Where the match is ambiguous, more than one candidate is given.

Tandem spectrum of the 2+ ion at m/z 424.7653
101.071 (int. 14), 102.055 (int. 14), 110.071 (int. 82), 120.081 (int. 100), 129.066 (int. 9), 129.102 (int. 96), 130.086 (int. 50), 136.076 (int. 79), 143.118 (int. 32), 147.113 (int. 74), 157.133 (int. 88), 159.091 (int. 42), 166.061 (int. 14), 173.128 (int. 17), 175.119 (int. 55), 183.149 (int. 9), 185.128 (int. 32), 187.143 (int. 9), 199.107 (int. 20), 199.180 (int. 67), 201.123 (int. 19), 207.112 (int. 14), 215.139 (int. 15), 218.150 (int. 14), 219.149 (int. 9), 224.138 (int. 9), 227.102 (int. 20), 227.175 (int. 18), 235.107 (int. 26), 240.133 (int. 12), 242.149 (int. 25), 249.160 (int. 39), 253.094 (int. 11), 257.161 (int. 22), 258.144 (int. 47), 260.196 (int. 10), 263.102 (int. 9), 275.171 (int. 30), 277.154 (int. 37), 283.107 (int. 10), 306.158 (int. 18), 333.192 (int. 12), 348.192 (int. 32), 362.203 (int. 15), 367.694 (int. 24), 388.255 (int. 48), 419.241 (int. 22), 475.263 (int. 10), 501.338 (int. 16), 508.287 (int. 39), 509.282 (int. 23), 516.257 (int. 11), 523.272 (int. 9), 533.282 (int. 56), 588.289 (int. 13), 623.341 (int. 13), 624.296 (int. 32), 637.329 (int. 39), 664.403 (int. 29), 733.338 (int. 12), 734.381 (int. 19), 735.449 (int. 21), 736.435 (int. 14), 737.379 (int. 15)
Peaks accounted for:
ion	m/z
y1 +K	147.113
y2 +Q	275.171
y3 +L	388.255
y4 +I	501.338
y5 +Y	664.403
b2 +LA	185.128
b3 +Y	348.192
y1-H2O	129.102
y1-NH3	130.086
y2-H2O	257.161
y2-NH3	258.144
a2	157.133
immonium Q	101.071
immonium Y	136.076
Proposed sequence: LAYILQK
ID confidence: secure, 99%
Also possible: nothing close
PTMs: none; Formula: C41H69N9O10; Monoisotopic mass: 847.5167 Da; Taxon: Drosophila melanogaster; Stretches of unproven order: L1-A2

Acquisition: Species sampled: Drosophila melanogaster. Peptides were produced with trypsin as the protease. Measured on Q Exactive (HCD).